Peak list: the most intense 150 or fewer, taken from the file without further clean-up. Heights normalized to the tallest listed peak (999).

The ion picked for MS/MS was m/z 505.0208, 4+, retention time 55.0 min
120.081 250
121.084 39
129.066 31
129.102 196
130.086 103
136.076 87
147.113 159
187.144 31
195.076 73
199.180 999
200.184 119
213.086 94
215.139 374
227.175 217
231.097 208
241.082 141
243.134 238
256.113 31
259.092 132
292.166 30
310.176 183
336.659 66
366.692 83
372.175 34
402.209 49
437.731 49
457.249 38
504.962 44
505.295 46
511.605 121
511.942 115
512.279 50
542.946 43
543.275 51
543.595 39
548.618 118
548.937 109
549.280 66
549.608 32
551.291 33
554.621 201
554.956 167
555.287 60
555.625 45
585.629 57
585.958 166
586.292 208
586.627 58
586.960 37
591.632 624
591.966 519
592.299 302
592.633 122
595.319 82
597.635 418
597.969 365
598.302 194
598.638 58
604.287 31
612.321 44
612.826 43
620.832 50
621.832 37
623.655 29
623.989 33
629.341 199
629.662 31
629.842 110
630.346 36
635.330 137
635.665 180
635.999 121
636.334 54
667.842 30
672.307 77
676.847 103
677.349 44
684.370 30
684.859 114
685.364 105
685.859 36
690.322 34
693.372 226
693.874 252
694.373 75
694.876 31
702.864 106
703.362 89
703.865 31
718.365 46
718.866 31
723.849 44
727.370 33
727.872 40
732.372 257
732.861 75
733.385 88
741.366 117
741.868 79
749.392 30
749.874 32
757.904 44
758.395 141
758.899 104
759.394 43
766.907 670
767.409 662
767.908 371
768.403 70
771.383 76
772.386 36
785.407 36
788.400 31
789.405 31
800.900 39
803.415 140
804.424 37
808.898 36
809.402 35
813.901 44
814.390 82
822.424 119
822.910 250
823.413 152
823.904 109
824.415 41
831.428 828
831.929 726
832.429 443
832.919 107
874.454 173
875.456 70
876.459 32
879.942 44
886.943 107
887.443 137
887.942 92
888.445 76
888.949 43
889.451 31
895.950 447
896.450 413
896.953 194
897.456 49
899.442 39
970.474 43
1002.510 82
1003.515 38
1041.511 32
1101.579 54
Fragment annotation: y1 +K (147.113), y2 +Y (310.176), y4 +RE (595.319), y5 +H (732.372), y5 2+ (366.692), y6 +A (803.415), y6 2+ (402.209), y7 +A (874.454), y7 2+ (437.731), y8 +Q (1002.510), y9 +V (1101.579), y9 2+ (551.291), y10 2+ +R (629.341), y11 2+ +Q (693.372), y12 2+ +F (766.907), y12 3+ (511.605), y13 2+ +E (831.428), y13 3+ (554.621), y14 2+ +E (895.950), y14 3+ (597.635), y15 3+ +L (635.330), b2 +LL (227.175), y1-H2O (129.102), y1-NH3 (130.086), y2-H2O (292.166), y6-H2O (785.407), y10-NH3 2+ (620.832), y11-H2O 2+ (684.370), y11-NH3 2+ (684.859), y12-H2O 2+ (757.904), y12-NH3 2+ (758.395), y13-H2O 2+ (822.424), y13-NH3 2+ (822.910), y14-H2O 2+ (886.943), y14-NH3 2+ (887.443), a2 (199.180), internal LE-CO (215.139), internal EE-CO (231.097), internal EE-H2O (241.082), internal LE (243.134), internal EE (259.092), internal LEE (372.175), immonium F (120.081), immonium Y (136.076), immonium F 13C (121.084), a2 13C (200.184), y12 3+ 13C (511.942), y12 3+ 13C2 (512.279), y13 3+ 13C (554.956), y13 3+ 13C2 (555.287), y13 3+ 13C3 (555.625), y14 3+ 13C (597.969), y14 3+ 13C2 (598.302), y14 3+ 13C3 (598.638), y10 2+ 13C (629.842), y10 2+ 13C2 (630.346), y15 3+ 13C (635.665), y15 3+ 13C2 (635.999), y15 3+ 13C3 (636.334), y11-NH3 2+ 13C (685.364), y11 2+ 13C (693.874), y11 2+ 13C2 (694.373), y11 2+ 13C3 (694.876), y12-NH3 2+ 13C (758.899), y12-NH3 2+ 13C2 (759.394), y12 2+ 13C (767.409), y12 2+ 13C2 (767.908), y12 2+ 13C3 (768.403), y6 13C (804.424), y13-NH3 2+ 13C (823.413), y13 2+ 13C (831.929), y13 2+ 13C2 (832.429), y7 13C (875.456), y7 13C2 (876.459), y14-NH3 2+ 13C (887.942), y14-NH3 2+ 13C2 (888.445), y14-NH3 2+ 13C3 (888.949), y14 2+ 13C (896.450), y14 2+ 13C2 (896.953), y14 2+ 13C3 (897.456), y8 13C (1003.515)
Potential peptides:
  LLEEFQRVQAAHREYK: 0.99
Chemical formula: C90H141N27O26 | Theoretical neutral mass: 2016.0541 Da | Precursor error: -0.0 ppm | Intensity explained: 73% | Cleavages seen: 14 of 15 | From protein: Protein VAC14 homolog (LOC113505326, A0A7E5WU15) | Location: 669-684 | Protein's organism: Trichoplusia ni | Order not fixed by the main ion series: R13-E14

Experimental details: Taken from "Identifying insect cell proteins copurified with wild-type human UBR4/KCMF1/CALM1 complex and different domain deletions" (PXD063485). This sample is of Trichoplusia ni origin. Sample details: strain: High Five cells; material: purified recombinant human UBR4/KCMF1/CALM1 complex with copurified insect proteins; extract: HisTrap affinity and size-exclusion purification. Digestion of the proteins employed trypsin. Run on Orbitrap Exploris 480, fragmented with HCD.